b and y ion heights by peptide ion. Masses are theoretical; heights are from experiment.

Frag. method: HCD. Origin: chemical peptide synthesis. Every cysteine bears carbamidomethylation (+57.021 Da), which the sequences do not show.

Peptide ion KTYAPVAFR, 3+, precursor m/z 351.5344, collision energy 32
175.119 70 y1
230.150 14 b2
322.187 19 y2
393.224 100 y3
464.250 55 b4
492.293 32 y4
561.303 4 b5
589.346 8 y5
660.372 2 b6
660.383 2 y6

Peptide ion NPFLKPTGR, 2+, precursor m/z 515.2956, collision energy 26
175.119 3 y1
212.103 17 b2
232.140 1 y2
279.672 2 y5^2
333.188 2 y3
336.214 2 y6^2
359.171 37 b3
409.748 46 y7^2
430.241 89 y4
458.274 100 y8^2
472.255 23 b4
558.336 60 y5
600.350 5 b5
671.420 50 y6
818.488 26 y7
855.472 1 b8
915.541 1 y8

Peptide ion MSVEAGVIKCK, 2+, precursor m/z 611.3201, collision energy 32
147.113 46 y1
219.080 48 b2
307.143 42 y2
318.148 15 b3
388.228 8 y7^2
435.238 45 y3
447.191 12 b4
452.750 20 y8^2
502.284 40 y9^2
545.800 36 y10^2
548.323 37 y4
575.249 2 b6
647.391 10 y5
674.318 6 b7
704.412 100 y6
775.449 92 y7
904.492 86 y8
1003.560 34 y9
1075.527 5 b10
1090.593 31 y10

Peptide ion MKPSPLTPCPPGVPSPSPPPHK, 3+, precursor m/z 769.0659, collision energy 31
147.113 22 y1
260.143 15 b2
288.169 10 y5^2
380.211 34 y7^2
381.224 9 y3
472.253 35 y9^2
478.277 15 y4
506.751 5 b9^2
575.330 65 y5
632.315 9 b12^2
647.351 38 y13^2
755.412 15 b7
759.415 28 y7
846.447 12 y8
931.485 5 y18^2
943.500 100 y9
1011.513 10 b20^2
1012.495 28 b9
1196.642 8 y12
1263.622 8 b12
1293.695 10 y13
1362.691 28 b13
1550.778 6 y15

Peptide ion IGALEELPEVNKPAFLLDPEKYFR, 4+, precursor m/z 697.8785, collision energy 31
171.113 65 b2
175.119 22 y1
242.150 89 b3
243.129 28 y3^2
355.234 10 b4
420.224 41 y6^2
477.738 4 y7^2
484.277 11 b5
485.251 11 y3
499.270 4 y12^3
534.280 5 y8^2
613.319 30 b6
664.356 7 y10^2
688.370 100 y17^3
726.065 26 y18^3
726.403 36 b7
731.401 7 b14^2
742.388 10 y5
748.401 37 y12^2
769.079 15 y19^3
812.093 20 y20^3
823.456 14 b8
839.441 48 y6
849.788 9 y21^3
869.470 20 y14^2
873.467 11 y22^3
892.474 16 y23^3
919.004 11 y15^2
954.468 14 y7
983.525 10 y16^2
1032.052 83 y17^2
1067.552 14 y8
1088.580 10 b20^2
1088.594 10 y18^2
1153.115 7 y19^2
1495.794 10 y12